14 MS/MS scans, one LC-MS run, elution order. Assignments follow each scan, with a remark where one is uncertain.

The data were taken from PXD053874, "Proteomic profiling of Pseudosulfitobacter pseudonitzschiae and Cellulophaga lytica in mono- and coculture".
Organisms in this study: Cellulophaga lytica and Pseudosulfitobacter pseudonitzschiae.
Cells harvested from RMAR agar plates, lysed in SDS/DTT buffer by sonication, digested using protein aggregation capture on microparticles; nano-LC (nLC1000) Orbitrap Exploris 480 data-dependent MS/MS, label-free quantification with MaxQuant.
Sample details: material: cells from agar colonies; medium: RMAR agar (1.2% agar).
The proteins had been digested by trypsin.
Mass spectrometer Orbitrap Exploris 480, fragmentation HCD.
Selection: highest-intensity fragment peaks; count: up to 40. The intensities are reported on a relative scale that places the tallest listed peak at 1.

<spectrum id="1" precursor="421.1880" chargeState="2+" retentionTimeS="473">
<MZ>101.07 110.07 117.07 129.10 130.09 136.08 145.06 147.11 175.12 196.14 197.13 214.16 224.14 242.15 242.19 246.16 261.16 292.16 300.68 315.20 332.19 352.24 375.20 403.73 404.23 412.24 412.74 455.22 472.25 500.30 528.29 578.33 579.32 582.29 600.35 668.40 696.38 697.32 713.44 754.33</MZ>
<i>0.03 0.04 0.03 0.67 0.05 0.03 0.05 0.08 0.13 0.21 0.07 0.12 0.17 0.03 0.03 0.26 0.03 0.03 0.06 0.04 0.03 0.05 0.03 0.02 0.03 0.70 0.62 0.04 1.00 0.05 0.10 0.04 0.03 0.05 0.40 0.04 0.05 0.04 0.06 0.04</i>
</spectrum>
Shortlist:
1. SGDSYANK | 90%
Mass error: +0.1 ppm
Share of listed intensity explained: 20%
Precursor neutral mass: 840.361 Da
Matched peaks: y1-H2O (129.10), y1 (147.11), y1-NH3 (130.09), y5 (582.29), b2 (145.06), y6 (697.32), y7 (754.33), immonium Y (136.08), a2 (117.07), y2 (261.16), y3 (332.19)

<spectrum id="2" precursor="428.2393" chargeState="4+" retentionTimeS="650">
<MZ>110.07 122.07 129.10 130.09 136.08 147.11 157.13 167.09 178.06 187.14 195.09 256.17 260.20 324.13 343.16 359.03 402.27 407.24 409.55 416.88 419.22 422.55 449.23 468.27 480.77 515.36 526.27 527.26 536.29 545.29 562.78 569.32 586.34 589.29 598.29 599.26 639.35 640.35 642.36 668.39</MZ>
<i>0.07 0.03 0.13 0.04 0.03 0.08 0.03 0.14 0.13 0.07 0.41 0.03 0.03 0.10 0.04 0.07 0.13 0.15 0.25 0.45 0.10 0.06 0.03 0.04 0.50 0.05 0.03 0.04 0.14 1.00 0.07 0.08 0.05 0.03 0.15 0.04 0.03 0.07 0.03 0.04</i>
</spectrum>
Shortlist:
1. SGGKHGNKGTEAAIAAIK | 90%
Mass error: +3.5 ppm
Share of listed intensity explained: 17%
Precursor neutral mass: 1708.928 Da
Matched peaks: b13 2+ (598.29), y4 (402.27), y1-H2O (129.10), y1 (147.11), immonium H (110.07), b12 2+ (562.78), y5 (515.36), b11 2+ (527.26), y1-NH3 (130.09), b13-H2O 2+ (589.29), b5-H2O (449.23), y2 (260.20)

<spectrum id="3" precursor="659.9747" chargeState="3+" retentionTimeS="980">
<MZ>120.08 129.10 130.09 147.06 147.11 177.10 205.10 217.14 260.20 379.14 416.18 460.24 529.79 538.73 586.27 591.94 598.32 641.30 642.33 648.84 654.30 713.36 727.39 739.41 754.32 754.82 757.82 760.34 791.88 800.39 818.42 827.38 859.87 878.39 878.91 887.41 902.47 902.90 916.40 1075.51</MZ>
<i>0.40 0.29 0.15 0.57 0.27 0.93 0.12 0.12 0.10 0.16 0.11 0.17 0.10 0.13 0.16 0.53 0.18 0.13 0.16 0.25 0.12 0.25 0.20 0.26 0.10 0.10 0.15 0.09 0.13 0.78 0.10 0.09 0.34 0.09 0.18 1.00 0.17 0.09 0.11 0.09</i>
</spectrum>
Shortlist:
1. GFC[+71.0371]C[+71.0371]ETHRYPNGPNIK | 90%
Precursor neutral mass: 1976.902 Da
Matched peaks: y14 2+ (887.41), a2 (177.10), y13 2+ (800.39), y14 3+ (591.94), immonium F (120.08), b14 2+ (859.87), y1-H2O (129.10), y1 (147.11), y7 (739.41), y12 2+ (713.36), y11 2+ (648.84), y10 2+ (598.32), y14-NH3 2+ (878.91), y8 (902.47), b3 (379.14), y1-NH3 (130.09), y13-NH3 2+ (791.88), b8 2+ (538.73), b2 (205.10), p-NH3 3+ (654.30), b15 2+ (916.40), y2 (260.20), b12 2+ isotope (754.82), b12 2+ (754.32), y9 2+ (529.79), y14-H2O 2+ (878.39)

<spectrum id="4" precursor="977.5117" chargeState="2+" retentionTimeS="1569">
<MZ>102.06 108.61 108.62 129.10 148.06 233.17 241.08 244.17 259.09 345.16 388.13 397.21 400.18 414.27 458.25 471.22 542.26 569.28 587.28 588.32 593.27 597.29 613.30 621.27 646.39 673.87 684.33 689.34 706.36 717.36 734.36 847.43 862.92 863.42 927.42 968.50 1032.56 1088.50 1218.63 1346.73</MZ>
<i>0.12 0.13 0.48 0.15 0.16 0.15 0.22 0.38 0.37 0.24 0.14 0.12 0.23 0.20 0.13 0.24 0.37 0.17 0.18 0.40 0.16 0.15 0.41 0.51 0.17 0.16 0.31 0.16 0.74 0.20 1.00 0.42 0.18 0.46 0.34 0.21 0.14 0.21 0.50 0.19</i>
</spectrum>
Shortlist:
1. FISMEKGESALDITKER | 90%
Mass error: +10.8 ppm
Share of listed intensity explained: 20%
Precursor neutral mass: 1953.009 Da
Matched peaks: y11 (1218.63), y15 2+ (847.43), p-H2O 2+ (968.50), y12 (1346.73), y5 (646.39), y12 2+ (673.87), b11 2+ (597.29), a2 (233.17), y9 (1032.56), immonium E (102.06)

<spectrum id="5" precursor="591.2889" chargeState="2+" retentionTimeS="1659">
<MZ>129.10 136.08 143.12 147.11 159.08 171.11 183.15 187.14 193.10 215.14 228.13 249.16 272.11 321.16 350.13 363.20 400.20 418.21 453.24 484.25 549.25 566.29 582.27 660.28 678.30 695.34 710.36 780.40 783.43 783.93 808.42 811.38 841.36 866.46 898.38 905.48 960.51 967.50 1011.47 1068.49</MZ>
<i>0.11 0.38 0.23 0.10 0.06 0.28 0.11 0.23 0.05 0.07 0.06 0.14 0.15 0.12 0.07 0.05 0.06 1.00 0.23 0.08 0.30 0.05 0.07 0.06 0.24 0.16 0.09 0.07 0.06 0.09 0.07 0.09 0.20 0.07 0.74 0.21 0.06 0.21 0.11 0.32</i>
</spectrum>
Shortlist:
1. LGLGYEMPC[+71.0371]K | 90%
Precursor neutral mass: 1180.563 Da
Matched peaks: y3 (418.21), y7 (898.38), immonium Y (136.08), y9 (1068.49), y4 (549.25), b2 (171.11), y5 (678.30), a2 (143.12), y6 (841.36), int(PC[+71.0371]) (272.11), y2 (321.16), y1-H2O (129.10), y8 (1011.47), y1 (147.11), int(GYE) (350.13), int(GLG) (228.13), y5-H2O (660.28), y3-H2O (400.20)

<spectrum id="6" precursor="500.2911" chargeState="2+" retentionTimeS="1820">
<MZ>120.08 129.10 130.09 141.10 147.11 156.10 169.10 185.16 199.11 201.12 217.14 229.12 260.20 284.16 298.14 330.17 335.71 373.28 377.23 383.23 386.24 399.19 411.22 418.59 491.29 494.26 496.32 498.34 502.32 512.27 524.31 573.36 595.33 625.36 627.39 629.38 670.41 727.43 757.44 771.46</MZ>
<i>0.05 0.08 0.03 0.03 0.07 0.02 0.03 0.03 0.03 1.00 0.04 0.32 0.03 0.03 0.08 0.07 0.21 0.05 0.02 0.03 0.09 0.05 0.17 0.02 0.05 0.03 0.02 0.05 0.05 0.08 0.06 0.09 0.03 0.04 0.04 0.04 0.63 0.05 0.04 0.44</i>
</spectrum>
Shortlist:
1. DITPAELIK | 99%
Mass error: +2.8 ppm
Share of listed intensity explained: 86%
Precursor neutral mass: 998.568 Da
Matched peaks: a2 (201.12), y6 (670.41), y7 (771.46), b2 (229.12), y6 2+ (335.71), int(PAEL) (411.22), y7 2+ (386.24), y5 (573.36), int(PAE) (298.14), y1-H2O (129.10), y1 (147.11), b3 (330.17), int(PAELI) (524.31), p-H2O 2+ (491.29), y3 (373.28), y4 (502.32), int(TPAE) (399.19), int(ITPA) (383.23), y2 (260.20), y1-NH3 (130.09), int(TP) (199.11), int(PA-CO) (141.10), int(PA) (169.10), y7-H2O 2+ (377.23)

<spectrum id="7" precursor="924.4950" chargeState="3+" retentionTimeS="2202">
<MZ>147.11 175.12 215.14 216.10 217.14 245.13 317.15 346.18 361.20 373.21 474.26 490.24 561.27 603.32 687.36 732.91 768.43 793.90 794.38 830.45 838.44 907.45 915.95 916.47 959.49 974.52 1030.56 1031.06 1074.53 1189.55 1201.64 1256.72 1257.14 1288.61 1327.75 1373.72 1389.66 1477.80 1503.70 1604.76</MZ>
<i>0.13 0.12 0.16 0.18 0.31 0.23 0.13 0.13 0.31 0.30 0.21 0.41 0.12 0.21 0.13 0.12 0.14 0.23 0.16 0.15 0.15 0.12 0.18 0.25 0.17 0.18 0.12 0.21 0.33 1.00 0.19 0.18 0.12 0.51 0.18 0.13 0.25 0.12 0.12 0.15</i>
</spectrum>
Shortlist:
1. EIQNNLLSLEHSSNQLHLNDVLLK | 60%
2. something else | 40%
Precursor neutral mass: 2770.463 Da
Matched peaks: y18 2+ isotope (1031.06), a2 (215.14), y1 (147.11), y18 2+ (1030.56)
Likely also present: MLTNTVDDENLIEWR (2+, m/z 924.94): y1 (175.12), b2 (245.13), b3 (346.18), y2 (361.20), y3 (490.24), b5 (561.27), y4 (603.32), y6 (830.45), y7 (959.49), y8 (1074.53), y9 (1189.55), y10 (1288.61), y11 (1389.66), y12 (1503.70), y13 (1604.76)

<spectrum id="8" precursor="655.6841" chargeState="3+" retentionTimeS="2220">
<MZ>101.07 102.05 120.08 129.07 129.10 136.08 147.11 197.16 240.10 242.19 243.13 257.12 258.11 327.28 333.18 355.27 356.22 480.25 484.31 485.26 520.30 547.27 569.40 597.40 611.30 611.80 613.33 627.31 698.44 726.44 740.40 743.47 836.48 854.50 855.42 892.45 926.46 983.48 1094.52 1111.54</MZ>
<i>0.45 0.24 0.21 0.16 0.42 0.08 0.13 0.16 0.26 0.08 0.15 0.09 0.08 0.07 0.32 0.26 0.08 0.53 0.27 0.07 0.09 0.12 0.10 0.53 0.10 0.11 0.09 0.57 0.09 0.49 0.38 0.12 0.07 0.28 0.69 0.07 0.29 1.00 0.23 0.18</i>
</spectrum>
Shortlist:
1. KIIELEQQGADLFFGEK | 99%
Mass error: +2.5 ppm
Share of listed intensity explained: 95%
Precursor neutral mass: 1964.030 Da
Matched peaks: y9 (983.48), y7 (855.42), y5 (627.31), b5 (597.40), y4 (480.25), b6 (726.44), immonium Q (101.07), y1-H2O (129.10), y6 (740.40), y3 (333.18), y8 (926.46), b7 (854.50), b4 (484.31), b3 (355.27), int(EQ-H2O) (240.10), immonium E (102.05), y10-NH3 (1094.52), immonium F (120.08), y10 (1111.54), int(GA) (129.07), int(IE) (243.13), y1 (147.11), y10-H2O 2+ (547.27), y11-H2O 2+ isotope (611.80), y11-H2O 2+ (611.30), a5 (569.40), b9 2+ (520.30), b11 2+ (613.33), int(QQ) (257.12), a6 (698.44), int(IIE) (356.22), int(EQ) (258.11), b2 (242.19), int(IELE) (485.26), a3 (327.28), b7-H2O (836.48)

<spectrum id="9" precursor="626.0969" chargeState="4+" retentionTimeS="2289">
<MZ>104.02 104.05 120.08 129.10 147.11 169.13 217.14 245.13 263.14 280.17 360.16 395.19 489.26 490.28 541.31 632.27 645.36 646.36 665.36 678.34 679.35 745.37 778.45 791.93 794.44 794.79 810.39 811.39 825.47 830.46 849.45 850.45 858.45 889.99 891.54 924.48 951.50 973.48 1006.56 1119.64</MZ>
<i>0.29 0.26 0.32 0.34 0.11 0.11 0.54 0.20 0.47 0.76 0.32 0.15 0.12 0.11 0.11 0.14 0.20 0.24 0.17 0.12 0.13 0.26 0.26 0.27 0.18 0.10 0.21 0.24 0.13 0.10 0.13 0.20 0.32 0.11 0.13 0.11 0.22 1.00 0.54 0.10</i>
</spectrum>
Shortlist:
1. C[+71.0371]QVYILKPFDKHDLVTLLER | 60%
2. something else | 40%
Precursor neutral mass: 2500.358 Da
Matched peaks: immonium F (120.08), y13 2+ (791.93)

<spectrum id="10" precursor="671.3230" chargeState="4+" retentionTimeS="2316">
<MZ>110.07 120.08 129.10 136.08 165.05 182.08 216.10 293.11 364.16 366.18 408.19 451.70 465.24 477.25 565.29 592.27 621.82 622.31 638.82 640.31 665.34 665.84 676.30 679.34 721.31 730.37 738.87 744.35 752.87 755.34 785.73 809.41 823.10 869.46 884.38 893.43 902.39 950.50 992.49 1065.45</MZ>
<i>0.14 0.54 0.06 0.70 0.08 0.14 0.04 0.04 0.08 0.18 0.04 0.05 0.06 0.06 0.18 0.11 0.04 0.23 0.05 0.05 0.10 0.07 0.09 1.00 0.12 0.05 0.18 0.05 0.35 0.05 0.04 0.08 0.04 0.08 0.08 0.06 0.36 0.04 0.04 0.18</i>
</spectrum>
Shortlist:
1. DIHVTRFPYNNFLYPEHLDEY | 99%
Mass error: +2.9 ppm
Share of listed intensity explained: 80%
Precursor neutral mass: 2681.263 Da
Matched peaks: b11 2+ (679.34), immonium Y (136.08), immonium F (120.08), y7 (902.39), b12 2+ (752.87), b10 2+ (622.31), y8 (1065.45), b3 (366.18), y1 (182.08), immonium H (110.07), int(PEHLDE) (721.31), int(PEHLD) (592.27), y5 (676.30), b7 (869.46), b13 2+ (809.41), y7-H2O (884.38), int(PEH) (364.16), b4 (465.24), int(PEHL) (477.25), y7 2+ (451.70), b12-NH3 2+ (744.35), int(FPY) (408.19), y2-H2O (293.11)

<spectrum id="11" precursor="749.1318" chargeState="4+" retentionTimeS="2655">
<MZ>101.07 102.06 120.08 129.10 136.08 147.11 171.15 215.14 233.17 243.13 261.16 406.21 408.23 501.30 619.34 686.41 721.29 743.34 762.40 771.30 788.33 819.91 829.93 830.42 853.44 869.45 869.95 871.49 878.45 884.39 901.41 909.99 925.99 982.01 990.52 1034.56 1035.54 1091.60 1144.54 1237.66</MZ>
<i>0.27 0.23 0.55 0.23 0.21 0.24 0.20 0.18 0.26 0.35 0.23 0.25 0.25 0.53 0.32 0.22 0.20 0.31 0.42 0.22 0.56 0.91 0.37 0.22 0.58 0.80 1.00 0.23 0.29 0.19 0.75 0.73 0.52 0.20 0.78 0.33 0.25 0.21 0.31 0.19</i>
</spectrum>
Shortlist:
1. LGDNADMALIELVDFNEVYNAGKPKEK | 90%
Mass error: +4.3 ppm
Share of listed intensity explained: 54%
Precursor neutral mass: 2992.498 Da
Matched peaks: y14 2+ (819.91), y15 2+ (869.45), y17 2+ (990.52), b9 (901.41), b8 (788.33), immonium F (120.08), y4 (501.30), y16 2+ (925.99), y13 2+ (762.40), int(IE) (243.13), y9 (1034.56), y1 (147.11), immonium E (102.06), y1-H2O (129.10), b8-NH3 (771.30), y6 (686.41), immonium Y (136.08), b9-NH3 (884.39), int(IE-CO) (215.14)

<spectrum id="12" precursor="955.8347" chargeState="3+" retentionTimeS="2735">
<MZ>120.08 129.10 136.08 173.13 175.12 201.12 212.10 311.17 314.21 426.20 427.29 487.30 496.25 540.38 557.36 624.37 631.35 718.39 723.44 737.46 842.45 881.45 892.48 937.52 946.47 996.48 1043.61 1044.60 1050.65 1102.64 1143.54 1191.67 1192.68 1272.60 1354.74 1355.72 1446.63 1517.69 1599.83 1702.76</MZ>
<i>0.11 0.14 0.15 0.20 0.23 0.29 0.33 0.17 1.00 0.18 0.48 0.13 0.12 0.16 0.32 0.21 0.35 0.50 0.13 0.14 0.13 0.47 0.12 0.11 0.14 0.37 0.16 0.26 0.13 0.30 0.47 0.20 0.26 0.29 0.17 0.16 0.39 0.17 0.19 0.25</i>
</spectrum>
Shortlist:
1. SILIIGSGPIVIGQAC[+71.0371]EFDYSGSQALR | 90%
Precursor neutral mass: 2864.482 Da
Matched peaks: b3 (314.21), y7 (718.39), b4 (427.29), y8 (881.45), y10 (1143.54), y12 (1446.63), y9 (996.48), y6 (631.35), b2 (201.12), y11 (1272.60), y15 (1702.76), y1 (175.12), a2 (173.13), y13 (1517.69), b5 (540.38), immonium Y (136.08), y4 (487.30), b8-H2O (723.44), b11 (1050.65), immonium F (120.08)

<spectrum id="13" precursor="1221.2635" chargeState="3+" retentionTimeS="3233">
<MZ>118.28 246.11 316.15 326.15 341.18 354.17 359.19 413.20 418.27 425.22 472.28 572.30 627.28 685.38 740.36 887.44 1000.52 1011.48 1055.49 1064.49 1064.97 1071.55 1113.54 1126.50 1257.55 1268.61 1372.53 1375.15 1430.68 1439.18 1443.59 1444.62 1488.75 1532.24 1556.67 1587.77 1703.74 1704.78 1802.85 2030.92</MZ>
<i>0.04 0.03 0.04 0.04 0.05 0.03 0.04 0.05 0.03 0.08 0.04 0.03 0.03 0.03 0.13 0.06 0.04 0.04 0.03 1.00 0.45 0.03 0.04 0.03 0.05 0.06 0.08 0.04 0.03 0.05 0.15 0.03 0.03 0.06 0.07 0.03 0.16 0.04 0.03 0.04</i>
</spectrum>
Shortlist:
1. SGTLLQSVQNVFYGLTGAHTNDDLQAVQEEMAPK | 60%
2. something else | 40%
Precursor neutral mass: 3660.769 Da
Matched peaks: b4-H2O (341.18), b4 (359.19), y10-NH3 (1113.54), b5 (472.28), b3 (246.11)

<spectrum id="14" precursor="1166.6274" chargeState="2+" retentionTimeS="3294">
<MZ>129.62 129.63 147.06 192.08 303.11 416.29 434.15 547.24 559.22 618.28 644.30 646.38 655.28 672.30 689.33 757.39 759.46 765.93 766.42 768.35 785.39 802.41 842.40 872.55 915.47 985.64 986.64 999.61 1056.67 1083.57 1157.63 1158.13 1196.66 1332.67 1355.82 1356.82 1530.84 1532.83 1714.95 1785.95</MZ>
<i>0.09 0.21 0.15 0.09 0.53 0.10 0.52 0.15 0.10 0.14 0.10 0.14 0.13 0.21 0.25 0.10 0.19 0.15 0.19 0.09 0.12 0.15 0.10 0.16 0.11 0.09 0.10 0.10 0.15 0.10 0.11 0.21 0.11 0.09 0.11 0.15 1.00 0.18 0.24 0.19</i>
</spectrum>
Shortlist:
1. IENNFALPPIEEFEKLITSK | 60%
2. something else | 40%
Precursor neutral mass: 2331.240 Da
Matched peaks: y13 (1530.84), b6 (689.33), y15 (1714.95), b6-NH3 (672.30), p-NH3 2+ (1158.13), y13 2+ (765.93), b7 (802.41), b5 (618.28), b7-NH3 (785.39), p-H2O 2+ (1157.63)